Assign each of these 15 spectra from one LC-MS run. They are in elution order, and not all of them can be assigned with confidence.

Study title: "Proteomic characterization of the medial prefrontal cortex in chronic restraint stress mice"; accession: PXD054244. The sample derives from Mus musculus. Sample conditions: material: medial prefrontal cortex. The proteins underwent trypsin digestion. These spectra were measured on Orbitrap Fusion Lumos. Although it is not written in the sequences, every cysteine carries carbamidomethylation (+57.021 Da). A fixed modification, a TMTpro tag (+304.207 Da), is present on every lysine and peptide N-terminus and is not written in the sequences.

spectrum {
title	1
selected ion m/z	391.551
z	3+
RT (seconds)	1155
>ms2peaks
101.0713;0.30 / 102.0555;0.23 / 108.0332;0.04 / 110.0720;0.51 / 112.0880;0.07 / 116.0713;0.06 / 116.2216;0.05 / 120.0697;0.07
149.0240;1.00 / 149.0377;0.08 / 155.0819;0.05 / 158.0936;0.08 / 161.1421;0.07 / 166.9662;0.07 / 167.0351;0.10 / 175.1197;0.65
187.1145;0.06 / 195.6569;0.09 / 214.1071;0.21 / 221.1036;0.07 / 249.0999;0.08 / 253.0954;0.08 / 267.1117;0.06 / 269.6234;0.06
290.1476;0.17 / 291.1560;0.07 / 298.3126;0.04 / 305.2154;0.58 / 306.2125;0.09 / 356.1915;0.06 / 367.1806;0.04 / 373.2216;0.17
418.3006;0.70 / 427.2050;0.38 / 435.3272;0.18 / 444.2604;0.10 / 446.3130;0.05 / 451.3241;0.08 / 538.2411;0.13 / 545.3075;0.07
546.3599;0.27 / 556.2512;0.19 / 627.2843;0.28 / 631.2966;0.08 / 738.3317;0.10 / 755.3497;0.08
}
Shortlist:
1) LQAEHDR [0.99]
Molecular formula: C43[13C]7H82N14[15N]2O16
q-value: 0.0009
Source protein: ERC protein 2 (Erc2, Q6PH08)
Peak identities: 175.1197 y1 | 290.1476 y2 | 427.2050 y3 | 214.1071 y3(2+) | 556.2512 y4 | 627.2843 y5 | 755.3497 y6 | 418.3006 b1 | 546.3599 b2 | 158.0936 y1-NH3 | 538.2411 y4-H2O | 269.6234 y4-H2O(2+) | 249.0999 internal EH-H2O | 253.0954 internal HD | 267.1117 internal EH | 101.0713 imm Q | 102.0555 imm E | 110.0720 imm H | 112.0880 imm R-NH3 | 305.2154 tag ion

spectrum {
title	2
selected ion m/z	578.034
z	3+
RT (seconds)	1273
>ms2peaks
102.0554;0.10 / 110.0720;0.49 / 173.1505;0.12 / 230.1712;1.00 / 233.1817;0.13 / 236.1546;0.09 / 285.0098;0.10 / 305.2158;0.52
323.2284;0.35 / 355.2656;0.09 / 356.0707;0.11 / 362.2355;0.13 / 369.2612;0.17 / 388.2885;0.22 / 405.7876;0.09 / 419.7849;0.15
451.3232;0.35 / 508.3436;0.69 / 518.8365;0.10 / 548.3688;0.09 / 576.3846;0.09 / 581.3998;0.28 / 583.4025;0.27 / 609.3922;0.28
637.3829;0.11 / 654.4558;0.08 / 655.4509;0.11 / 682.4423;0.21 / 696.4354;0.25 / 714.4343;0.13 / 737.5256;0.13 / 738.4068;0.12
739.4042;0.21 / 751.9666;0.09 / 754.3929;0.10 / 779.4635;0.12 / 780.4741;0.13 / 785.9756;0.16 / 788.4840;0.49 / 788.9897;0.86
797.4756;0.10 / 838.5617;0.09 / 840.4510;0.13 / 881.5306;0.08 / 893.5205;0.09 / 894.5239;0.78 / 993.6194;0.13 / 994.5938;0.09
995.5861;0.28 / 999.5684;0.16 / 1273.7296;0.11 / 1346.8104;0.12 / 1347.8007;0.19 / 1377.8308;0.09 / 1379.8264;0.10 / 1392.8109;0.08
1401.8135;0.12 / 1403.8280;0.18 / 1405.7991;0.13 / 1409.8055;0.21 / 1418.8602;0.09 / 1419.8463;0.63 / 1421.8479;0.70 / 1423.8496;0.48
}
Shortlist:
1) KTPTSTGK [0.99]
Molecular formula: C58[13C]21H137N13[15N]6O22
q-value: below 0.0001
Source protein: DNA topoisomerase 2-beta (Top2b, Q64511)
Peak identities: 451.3232 y1 | 508.3436 y2 | 609.3922 y3 | 797.4756 y5 | 894.5239 y6 | 995.5861 y7 | 737.5256 b1 | 369.2612 b1(2+) | 838.5617 b2 | 419.7849 b2(2+) | 518.8365 b4(2+) | 779.4635 y5-H2O | 305.2158 tag ion

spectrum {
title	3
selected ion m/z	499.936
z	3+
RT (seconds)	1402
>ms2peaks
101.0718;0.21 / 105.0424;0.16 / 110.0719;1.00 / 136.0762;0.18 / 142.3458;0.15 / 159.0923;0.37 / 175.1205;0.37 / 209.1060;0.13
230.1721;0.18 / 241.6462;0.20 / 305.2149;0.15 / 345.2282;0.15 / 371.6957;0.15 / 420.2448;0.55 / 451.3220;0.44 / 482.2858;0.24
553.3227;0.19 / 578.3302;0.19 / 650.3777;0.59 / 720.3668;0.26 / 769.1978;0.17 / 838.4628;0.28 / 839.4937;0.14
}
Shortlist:
1) DWNQPAHVAR [0.99]
Molecular formula: C60[13C]7H101N19[15N]2O18
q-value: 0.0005
Source protein: Protein 4.2 (Epb42, P49222)
Peak identities: 175.1205 y1 | 345.2282 y3 | 482.2858 y4 | 241.6462 y4(2+) | 553.3227 y5 | 650.3777 y6 | 420.2448 b1 | 720.3668 b3 | 578.3302 a2 | 209.1060 internal AH | 101.0718 imm Q | 110.0719 imm H | 159.0923 imm W | 305.2149 tag ion

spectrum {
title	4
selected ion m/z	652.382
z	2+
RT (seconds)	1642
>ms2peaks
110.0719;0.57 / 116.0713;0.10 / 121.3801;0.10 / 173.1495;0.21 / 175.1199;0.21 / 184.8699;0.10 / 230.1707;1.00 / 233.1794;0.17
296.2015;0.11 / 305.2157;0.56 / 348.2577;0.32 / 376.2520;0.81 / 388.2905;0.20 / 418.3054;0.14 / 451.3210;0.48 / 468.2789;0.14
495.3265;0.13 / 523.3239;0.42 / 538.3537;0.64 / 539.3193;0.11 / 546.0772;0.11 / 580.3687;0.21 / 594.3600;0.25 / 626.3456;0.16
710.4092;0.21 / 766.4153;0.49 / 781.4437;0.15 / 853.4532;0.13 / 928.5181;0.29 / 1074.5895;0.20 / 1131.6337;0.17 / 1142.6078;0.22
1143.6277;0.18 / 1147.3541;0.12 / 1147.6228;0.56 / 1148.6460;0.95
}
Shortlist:
1) AFAGDSK [0.98]
Molecular formula: C46[13C]14H96N10[15N]4O17
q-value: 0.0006
Source protein: Exosome complex component 10 (Exosc10, P56960)
Peak identities: 451.3210 y1 | 538.3537 y2 | 710.4092 y4 | 781.4437 y5 | 928.5181 y6 | 376.2520 b1 | 523.3239 b2 | 594.3600 b3 | 766.4153 b5 | 853.4532 b6 | 348.2577 a1 | 495.3265 a2 | 305.2157 tag ion

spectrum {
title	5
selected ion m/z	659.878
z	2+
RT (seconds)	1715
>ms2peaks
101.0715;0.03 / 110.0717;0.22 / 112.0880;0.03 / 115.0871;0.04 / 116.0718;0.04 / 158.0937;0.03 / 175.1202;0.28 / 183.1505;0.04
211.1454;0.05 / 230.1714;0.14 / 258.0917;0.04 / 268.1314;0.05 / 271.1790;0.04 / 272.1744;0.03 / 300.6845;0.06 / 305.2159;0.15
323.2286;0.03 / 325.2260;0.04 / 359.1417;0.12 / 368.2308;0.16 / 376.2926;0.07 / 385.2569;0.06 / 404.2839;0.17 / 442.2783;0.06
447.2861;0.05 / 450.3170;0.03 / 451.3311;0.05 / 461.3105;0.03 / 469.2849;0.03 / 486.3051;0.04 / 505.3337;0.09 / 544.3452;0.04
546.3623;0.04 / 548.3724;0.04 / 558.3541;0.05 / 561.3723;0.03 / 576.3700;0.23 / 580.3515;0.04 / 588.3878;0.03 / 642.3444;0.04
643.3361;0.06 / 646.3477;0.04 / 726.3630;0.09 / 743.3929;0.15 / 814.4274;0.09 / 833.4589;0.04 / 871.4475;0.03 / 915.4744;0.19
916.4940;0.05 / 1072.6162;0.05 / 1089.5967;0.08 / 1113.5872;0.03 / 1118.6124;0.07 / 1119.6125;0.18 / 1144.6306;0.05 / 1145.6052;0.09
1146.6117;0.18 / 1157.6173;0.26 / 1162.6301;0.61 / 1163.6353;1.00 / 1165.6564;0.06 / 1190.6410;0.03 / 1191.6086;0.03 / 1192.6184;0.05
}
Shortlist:
1) VTAPCTPLR [0.99]
Molecular formula: C51[13C]7H100N14[15N]2O16S
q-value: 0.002
Source protein: PH and SEC7 domain-containing protein 1 (Psd, Q5DTT2)
Peak identities: 175.1202 y1 | 385.2569 y3 | 486.3051 y4 | 743.3929 y6 | 814.4274 y7 | 915.4744 y8 | 404.2839 b1 | 505.3337 b2 | 576.3700 b3 | 833.4589 b5 | 1144.6306 b8 | 158.0937 y1-NH3 | 271.1790 y2-NH3 | 368.2308 y3-NH3 | 726.3630 y6-NH3 | 558.3541 b3-H2O | 916.4940 b6-H2O | 376.2926 a1 | 548.3724 a3 | 359.1417 internal PCT | 112.0880 imm R-NH3 | 305.2159 tag ion

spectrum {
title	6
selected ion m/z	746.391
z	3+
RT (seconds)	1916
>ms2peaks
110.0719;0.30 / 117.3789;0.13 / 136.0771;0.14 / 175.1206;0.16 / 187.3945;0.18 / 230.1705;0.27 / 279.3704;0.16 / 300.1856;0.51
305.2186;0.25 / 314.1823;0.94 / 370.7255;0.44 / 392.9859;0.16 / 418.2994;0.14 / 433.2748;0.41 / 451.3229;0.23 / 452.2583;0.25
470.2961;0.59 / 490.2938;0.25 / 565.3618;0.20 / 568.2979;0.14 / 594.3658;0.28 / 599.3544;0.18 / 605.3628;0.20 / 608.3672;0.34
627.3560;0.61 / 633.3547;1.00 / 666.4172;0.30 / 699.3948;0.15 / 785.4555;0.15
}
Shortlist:
1) QGHIYM(ox)EMNFTNK [0.50]
2) QGHIYMEM(ox)NFTNK [0.40]
Source protein: AP-2 complex subunit beta (Ap2b1, Q9DBG3)
Peak identities under the best match: 451.3229 y1 | 565.3618 y2 | 666.4172 y3 | 433.2748 b1 | 490.2938 b2 | 627.3560 b3 | 314.1823 b3(2+) | 370.7255 b4(2+) | 452.2583 b5(2+) | 599.3544 a3 | 110.0719 imm H | 136.0771 imm Y | 305.2186 tag ion

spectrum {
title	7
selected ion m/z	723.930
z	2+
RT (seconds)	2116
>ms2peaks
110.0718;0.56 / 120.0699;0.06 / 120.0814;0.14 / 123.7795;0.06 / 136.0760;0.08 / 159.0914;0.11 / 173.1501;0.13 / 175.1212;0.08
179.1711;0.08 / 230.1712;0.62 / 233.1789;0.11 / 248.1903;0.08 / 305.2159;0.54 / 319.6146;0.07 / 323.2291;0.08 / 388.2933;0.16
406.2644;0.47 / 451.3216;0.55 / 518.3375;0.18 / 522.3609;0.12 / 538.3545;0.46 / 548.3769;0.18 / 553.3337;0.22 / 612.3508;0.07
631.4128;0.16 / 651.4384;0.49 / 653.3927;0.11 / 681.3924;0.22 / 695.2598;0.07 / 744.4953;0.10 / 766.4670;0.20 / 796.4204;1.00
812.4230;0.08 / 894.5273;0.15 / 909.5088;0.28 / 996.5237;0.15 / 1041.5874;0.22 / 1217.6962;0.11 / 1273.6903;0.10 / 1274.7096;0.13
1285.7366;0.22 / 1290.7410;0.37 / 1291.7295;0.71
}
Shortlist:
1) TFQDLSK [0.99]
Molecular formula: C53[13C]14H109N11[15N]4O19
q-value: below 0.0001
Source protein: Glutamate receptor ionotropic, delta-1 (Grid1, Q61627)
Peak identities: 451.3216 y1 | 538.3545 y2 | 651.4384 y3 | 766.4670 y4 | 894.5273 y5 | 1041.5874 y6 | 406.2644 b1 | 553.3337 b2 | 681.3924 b3 | 796.4204 b4 | 909.5088 b5 | 653.3927 a3 | 120.0814 imm F | 305.2159 tag ion

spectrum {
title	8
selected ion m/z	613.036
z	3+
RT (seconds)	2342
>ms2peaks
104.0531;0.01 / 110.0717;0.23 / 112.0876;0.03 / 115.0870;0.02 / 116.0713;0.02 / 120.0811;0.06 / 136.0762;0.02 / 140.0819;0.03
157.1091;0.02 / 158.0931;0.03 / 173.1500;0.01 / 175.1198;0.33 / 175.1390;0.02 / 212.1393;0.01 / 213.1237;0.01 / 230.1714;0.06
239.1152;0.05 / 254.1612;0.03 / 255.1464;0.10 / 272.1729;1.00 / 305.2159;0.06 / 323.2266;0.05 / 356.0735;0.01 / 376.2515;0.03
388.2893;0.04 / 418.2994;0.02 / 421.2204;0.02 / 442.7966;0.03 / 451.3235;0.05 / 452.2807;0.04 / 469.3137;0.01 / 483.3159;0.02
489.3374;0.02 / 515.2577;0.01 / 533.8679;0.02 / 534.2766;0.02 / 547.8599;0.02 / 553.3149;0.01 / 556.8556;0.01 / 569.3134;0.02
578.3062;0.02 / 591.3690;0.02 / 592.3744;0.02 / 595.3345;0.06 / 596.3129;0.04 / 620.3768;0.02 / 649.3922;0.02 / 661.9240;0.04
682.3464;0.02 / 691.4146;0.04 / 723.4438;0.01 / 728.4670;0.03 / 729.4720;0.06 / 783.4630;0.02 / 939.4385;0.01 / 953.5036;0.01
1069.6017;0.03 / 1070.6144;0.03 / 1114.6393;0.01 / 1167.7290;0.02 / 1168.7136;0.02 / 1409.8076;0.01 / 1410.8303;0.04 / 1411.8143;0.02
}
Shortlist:
1) FKPLLDAGDPR [0.99]
Molecular formula: C72[13C]14H139N17[15N]4O22
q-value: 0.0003
Source protein: Ankyrin repeat domain-containing protein SOWAHA (Sowaha, Q8BLS7)
Peak identities: 175.1198 y1 | 272.1729 y2 | 515.2577 y5 | 953.5036 y9 | 452.2807 b1 | 442.7966 b2(2+) | 547.8599 b4(2+) | 661.9240 b6(2+) | 783.4630 b9(2+) | 157.1091 y1-H2O | 158.0931 y1-NH3 | 254.1612 y2-H2O | 255.1464 y2-NH3 | 112.0876 imm R-NH3 | 120.0811 imm F | 305.2159 tag ion

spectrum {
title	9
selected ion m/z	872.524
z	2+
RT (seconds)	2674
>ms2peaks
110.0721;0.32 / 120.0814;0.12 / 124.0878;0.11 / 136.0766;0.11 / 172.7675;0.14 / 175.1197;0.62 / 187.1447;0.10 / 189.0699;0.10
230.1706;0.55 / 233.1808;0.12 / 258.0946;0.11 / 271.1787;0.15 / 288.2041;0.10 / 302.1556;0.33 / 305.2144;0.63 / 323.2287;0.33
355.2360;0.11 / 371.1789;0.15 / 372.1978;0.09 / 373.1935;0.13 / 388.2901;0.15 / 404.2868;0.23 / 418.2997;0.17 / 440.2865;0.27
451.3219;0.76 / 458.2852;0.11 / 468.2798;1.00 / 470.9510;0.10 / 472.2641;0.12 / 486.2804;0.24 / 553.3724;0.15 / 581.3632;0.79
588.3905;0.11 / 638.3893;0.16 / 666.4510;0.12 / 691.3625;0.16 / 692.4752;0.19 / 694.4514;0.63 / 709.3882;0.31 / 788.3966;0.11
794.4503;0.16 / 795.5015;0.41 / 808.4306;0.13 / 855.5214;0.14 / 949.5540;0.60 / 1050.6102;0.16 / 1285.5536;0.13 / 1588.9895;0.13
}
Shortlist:
1) YLLTPCLQK [0.99]
Molecular formula: C68[13C]14H136N14[15N]4O20S
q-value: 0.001
Source protein: Proteasome assembly chaperone 2 (Psmg2, Q9EST4)
Peak identities: 451.3219 y1 | 692.4752 y3 | 949.5540 y5 | 1050.6102 y6 | 468.2798 b1 | 581.3632 b2 | 694.4514 b3 | 795.5015 b4 | 440.2865 a1 | 553.3724 a2 | 666.4510 a3 | 258.0946 internal PC | 371.1789 internal PCL | 136.0766 imm Y | 305.2144 tag ion

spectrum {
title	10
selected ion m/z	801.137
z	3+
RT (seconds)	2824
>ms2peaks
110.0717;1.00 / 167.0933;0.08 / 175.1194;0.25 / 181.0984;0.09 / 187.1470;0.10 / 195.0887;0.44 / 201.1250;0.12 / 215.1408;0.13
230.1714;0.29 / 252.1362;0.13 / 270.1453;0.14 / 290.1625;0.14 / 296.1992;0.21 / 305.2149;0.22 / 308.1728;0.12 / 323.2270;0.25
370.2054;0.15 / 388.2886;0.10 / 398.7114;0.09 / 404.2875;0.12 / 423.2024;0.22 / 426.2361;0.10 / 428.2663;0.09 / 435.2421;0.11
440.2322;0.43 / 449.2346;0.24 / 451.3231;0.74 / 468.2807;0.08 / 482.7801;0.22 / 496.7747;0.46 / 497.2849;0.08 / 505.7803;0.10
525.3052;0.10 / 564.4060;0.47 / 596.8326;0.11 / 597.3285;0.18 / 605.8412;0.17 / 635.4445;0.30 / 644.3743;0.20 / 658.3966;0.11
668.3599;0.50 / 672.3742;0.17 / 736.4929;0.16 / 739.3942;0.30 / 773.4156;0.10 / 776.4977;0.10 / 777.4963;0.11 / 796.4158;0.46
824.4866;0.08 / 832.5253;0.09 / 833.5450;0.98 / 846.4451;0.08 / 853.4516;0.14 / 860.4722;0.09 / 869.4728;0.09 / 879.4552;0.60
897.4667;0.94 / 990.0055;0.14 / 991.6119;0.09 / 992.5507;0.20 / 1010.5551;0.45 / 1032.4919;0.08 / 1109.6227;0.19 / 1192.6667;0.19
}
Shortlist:
1) YEAAGTLVTLSSAPTAIK [0.99]
Molecular formula: C96[13C]14H183N21[15N]4O33
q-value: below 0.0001
Source protein: Coatomer subunit beta (Copb1, Q9JIF7)
Peak identities: 451.3231 y1 | 564.4060 y2 | 635.4445 y3 | 736.4929 y4 | 833.5450 y5 | 991.6119 y7 | 468.2807 b1 | 597.3285 b2 | 668.3599 b3 | 739.3942 b4 | 796.4158 b5 | 897.4667 b6 | 1010.5551 b7 | 1109.6227 b8 | 879.4552 b6-H2O | 992.5507 b7-H2O | 1192.6667 b9-H2O | 869.4728 a6 | 187.1470 internal TL-CO | 201.1250 internal VT | 215.1408 internal TL | 252.1362 internal APT-H2O | 270.1453 internal APT | 305.2149 tag ion

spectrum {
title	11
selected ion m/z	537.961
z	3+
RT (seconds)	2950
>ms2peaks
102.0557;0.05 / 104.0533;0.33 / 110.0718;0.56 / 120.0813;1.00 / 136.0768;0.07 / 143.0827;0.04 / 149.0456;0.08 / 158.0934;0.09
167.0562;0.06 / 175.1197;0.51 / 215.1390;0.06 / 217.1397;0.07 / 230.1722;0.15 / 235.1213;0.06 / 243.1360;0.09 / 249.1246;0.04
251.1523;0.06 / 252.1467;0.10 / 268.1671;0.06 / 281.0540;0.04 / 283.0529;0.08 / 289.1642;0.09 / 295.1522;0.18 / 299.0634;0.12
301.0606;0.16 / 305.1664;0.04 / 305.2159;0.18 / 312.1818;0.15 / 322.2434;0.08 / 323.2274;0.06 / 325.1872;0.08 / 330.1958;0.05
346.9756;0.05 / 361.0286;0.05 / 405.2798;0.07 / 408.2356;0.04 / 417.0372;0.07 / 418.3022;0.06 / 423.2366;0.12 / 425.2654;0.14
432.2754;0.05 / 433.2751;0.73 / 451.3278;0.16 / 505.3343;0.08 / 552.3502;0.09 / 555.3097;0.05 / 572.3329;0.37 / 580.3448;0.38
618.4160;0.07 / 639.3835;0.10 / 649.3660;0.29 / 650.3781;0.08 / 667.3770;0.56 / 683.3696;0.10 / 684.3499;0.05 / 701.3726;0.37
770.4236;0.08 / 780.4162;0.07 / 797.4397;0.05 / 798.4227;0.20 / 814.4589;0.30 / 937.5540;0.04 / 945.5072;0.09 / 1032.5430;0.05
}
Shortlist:
1) QFSMLEFLHR [0.99]
Molecular formula: C68[13C]7H115N17[15N]2O18S
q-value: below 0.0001
Source protein: Acid-sensing ion channel 2 (Asic2, Q925H0)
Peak identities: 175.1197 y1 | 312.1818 y2 | 425.2654 y3 | 572.3329 y4 | 701.3726 y5 | 814.4589 y6 | 945.5072 y7 | 1032.5430 y8 | 433.2751 b1 | 580.3448 b2 | 667.3770 b3 | 798.4227 b4 | 158.0934 y1-NH3 | 295.1522 y2-NH3 | 408.2356 y3-NH3 | 555.3097 y4-NH3 | 683.3696 y5-H2O | 684.3499 y5-NH3 | 797.4397 y6-NH3 | 649.3660 b3-H2O | 780.4162 b4-H2O | 405.2798 a1 | 552.3502 a2 | 639.3835 a3 | 770.4236 a4 | 215.1390 internal LE-CO | 243.1360 internal LE | 251.1523 internal LH | 102.0557 imm E | 104.0533 imm M | 110.0718 imm H | 120.0813 imm F | 305.2159 tag ion

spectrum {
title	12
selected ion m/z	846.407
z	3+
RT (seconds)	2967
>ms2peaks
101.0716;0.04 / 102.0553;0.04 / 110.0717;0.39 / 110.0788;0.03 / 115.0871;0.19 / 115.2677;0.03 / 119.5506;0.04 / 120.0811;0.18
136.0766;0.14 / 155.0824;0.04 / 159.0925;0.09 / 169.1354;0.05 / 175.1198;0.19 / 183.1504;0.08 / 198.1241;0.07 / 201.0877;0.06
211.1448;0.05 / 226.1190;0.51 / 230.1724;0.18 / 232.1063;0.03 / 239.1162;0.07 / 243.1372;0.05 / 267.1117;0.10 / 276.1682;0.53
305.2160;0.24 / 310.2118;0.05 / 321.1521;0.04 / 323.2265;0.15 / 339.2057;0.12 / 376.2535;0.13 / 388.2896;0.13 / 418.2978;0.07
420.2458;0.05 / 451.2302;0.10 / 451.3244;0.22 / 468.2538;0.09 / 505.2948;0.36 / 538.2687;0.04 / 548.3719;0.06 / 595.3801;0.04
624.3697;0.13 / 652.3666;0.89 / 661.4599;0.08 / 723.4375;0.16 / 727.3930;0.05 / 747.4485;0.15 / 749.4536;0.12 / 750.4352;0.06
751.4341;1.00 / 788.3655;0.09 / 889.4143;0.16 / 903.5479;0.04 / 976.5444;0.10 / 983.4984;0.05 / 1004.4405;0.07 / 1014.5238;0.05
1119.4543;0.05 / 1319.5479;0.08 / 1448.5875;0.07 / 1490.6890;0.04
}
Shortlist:
1) AEFVPQLEAEDDTSYFDTR [0.99]
Molecular formula: C106[13C]7H166N24[15N]2O40
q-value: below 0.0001
Source protein: Microtubule-associated serine/threonine-protein kinase 3 (Mast3, Q3U214)
Peak identities: 175.1198 y1 | 276.1682 y2 | 538.2687 y4 | 788.3655 y6 | 889.4143 y7 | 1004.4405 y8 | 1119.4543 y9 | 1319.5479 y11 | 1448.5875 y12 | 376.2535 b1 | 505.2948 b2 | 652.3666 b3 | 751.4341 b4 | 976.5444 b6 | 624.3697 a3 | 723.4375 a4 | 198.1241 internal PQ-CO | 201.0877 internal EA | 226.1190 internal PQ | 243.1372 internal LE | 339.2057 internal PQL | 101.0716 imm Q | 102.0553 imm E | 120.0811 imm F | 136.0766 imm Y | 305.2160 tag ion

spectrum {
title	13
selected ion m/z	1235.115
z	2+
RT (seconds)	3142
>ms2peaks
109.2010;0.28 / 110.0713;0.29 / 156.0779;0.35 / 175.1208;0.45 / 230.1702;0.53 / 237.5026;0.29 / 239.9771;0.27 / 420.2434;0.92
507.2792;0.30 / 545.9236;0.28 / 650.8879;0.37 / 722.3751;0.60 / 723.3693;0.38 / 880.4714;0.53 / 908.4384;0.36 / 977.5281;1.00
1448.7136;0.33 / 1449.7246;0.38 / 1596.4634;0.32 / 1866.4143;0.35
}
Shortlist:
1) DSQSWIGGNNEPLTGFTWR [0.90]
Molecular formula: C104[13C]7H162N28[15N]2O34
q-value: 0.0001
Source protein: Atlastin-2 (Atl2, Q6PA06)
Peak identities: 175.1208 y1 | 880.4714 y7 | 977.5281 y8 | 1448.7136 y13 | 420.2434 b1 | 507.2792 b2 | 722.3751 b4 | 908.4384 b5 | 1449.7246 y13 isotope

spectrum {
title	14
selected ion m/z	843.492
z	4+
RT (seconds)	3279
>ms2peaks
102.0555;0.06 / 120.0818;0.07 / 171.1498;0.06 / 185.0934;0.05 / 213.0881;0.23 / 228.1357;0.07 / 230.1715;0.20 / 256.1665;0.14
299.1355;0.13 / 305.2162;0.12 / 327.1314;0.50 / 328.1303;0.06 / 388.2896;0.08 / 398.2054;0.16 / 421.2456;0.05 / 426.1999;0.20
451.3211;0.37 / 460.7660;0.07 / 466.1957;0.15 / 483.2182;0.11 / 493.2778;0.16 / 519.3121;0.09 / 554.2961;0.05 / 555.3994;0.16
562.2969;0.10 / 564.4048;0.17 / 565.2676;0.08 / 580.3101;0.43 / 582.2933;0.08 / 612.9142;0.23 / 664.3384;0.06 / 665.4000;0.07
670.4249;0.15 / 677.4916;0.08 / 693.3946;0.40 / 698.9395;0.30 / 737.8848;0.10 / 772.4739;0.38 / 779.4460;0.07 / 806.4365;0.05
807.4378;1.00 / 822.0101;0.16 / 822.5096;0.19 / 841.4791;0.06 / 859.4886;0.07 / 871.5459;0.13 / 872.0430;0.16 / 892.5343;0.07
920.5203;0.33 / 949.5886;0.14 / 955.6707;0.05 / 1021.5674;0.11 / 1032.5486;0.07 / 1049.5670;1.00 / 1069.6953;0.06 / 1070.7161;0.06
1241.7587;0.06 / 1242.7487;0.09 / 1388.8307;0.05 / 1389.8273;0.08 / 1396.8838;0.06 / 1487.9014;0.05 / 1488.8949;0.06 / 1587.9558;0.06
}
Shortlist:
1) GMSLNLEPDNVGVVVFGNDKLIK [0.99]
Molecular formula: C133[13C]21H255N31[15N]6O43S
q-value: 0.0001
Source protein: ATP synthase F(1) complex subunit alpha, mitochondrial (Atp5f1a, Q03265)
Peak identities: 451.3211 y1 | 564.4048 y2 | 677.4916 y3 | 555.3994 y4(2+) | 612.9142 y5(2+) | 493.2778 b2 | 580.3101 b3 | 693.3946 b4 | 807.4378 b5 | 920.5203 b6 | 1049.5670 b7 | 562.2969 b3-H2O | 665.4000 a4 | 779.4460 a5 | 1021.5674 a7 | 185.0934 internal PD-CO | 213.0881 internal PD | 228.1357 internal LN | 256.1665 internal VGV | 327.1314 internal PDN | 426.1999 internal PDNV | 483.2182 internal PDNVG | 582.2933 internal PDNVGV | 102.0555 imm E | 120.0818 imm F | 305.2162 tag ion

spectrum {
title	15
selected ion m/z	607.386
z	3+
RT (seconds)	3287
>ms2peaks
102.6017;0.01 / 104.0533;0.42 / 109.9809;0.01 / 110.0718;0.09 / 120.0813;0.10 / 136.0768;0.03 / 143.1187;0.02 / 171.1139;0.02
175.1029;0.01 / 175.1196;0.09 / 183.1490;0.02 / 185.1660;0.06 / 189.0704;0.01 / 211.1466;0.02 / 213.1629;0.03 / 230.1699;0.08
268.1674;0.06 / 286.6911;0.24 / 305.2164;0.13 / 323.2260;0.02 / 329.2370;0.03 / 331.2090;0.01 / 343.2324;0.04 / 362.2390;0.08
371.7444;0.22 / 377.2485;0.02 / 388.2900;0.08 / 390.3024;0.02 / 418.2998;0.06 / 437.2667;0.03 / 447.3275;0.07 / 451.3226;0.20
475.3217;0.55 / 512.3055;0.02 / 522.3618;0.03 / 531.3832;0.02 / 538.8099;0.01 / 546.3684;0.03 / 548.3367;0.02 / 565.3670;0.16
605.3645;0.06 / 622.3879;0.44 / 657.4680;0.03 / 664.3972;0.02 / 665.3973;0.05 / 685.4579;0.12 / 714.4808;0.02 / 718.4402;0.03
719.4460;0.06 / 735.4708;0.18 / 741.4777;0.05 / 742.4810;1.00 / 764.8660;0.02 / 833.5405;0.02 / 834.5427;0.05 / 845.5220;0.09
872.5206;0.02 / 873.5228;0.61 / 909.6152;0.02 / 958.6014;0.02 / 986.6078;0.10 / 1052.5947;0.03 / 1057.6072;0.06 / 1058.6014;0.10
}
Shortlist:
1) GIPIGMLVLGNK [0.99]
Molecular formula: C71[13C]14H148N16[15N]4O20S
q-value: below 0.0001
Source protein: E3 ubiquitin-protein ligase MYCBP2 (Mycbp2, Q7TPH6)
Peak identities: 451.3226 y1 | 565.3670 y2 | 622.3879 y3 | 735.4708 y4 | 834.5427 y5 | 362.2390 b1 | 475.3217 b2 | 685.4579 b4 | 742.4810 b5 | 873.5228 b6 | 986.6078 b7 | 548.3367 y2-NH3 | 605.3645 y3-NH3 | 718.4402 y4-NH3 | 447.3275 a2 | 657.4680 a4 | 143.1187 internal IG-CO | 171.1139 internal IG | 183.1490 internal IP-CO | 185.1660 internal LV-CO | 189.0704 internal GM | 211.1466 internal IP | 213.1629 internal LV | 268.1674 internal PIG | 104.0533 imm M | 305.2164 tag ion